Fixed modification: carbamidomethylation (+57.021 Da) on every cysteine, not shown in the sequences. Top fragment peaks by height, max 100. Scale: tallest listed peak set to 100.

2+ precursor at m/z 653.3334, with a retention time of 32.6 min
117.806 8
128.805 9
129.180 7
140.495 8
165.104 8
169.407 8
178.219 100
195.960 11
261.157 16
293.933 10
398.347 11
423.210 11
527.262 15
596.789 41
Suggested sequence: IPYK[GG]YEHNK
How sure: 85%
Mass error: +0.7 ppm
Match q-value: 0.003
Protein: Guanine nucleotide-binding protein G(q) subunit alpha (GNAQ, P50148)
Protein's organism: Homo sapiens
Fragment ions: 261.157 is y2; 527.262 is y4; 596.789 is y8^2+

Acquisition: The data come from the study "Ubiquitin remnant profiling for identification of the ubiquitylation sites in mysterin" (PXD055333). Taxonomy: Homo sapiens. Digestion protease: trypsin. For these measurements the instrument was Orbitrap Fusion Lumos and fragmentation was done by HCD.